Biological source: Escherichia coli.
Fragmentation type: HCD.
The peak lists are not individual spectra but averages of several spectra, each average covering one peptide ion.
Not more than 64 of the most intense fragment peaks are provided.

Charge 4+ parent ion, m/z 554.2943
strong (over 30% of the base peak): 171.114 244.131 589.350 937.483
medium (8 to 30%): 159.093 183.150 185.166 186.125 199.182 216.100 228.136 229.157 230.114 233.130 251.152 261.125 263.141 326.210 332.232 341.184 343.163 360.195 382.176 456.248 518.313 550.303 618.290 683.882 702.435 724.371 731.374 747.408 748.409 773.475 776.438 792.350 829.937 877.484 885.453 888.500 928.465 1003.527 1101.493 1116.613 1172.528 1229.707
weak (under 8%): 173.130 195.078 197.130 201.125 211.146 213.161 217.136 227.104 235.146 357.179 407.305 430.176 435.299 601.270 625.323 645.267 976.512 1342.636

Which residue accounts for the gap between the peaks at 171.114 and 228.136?
Gap 57.022: glycine (G), residue mass 57.021.

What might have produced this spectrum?
AVGLSQYEHLIDDAIAWGKK
ID confidence: 99%

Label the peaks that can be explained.
171.114 [b2], 589.350 [y5], 937.483 [y16++], 518.313 [y4], 1003.527 [y9], 332.232 [y3], 1116.613 [y10], 216.100 [internal-SQ], 829.937 [y14++], 228.136 [b3], 186.125 [internal-GK], 702.435 [y6], 683.882 [y12++], 159.093 [imm W], 1229.707 [y11], 748.409 [y13++], 888.500 [y8], 885.453 [y15-NH3++], 773.475 [y7], 251.152 [internal-HL], 201.125 [internal-LS], 173.130 [internal-LS-CO], 625.323 [y16+++], 430.176 [internal-YEH]

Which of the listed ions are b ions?
b2 and b3.

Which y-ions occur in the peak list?
y3, y4, y5, y6, y7, y8, y9, y10, y11, y12, y13, y14 and y16.

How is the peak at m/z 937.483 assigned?
What appears at m/z 937.483 is y16++, namely the last 16 residues (SQYEHLIDDAIAWGKK), charge 2+.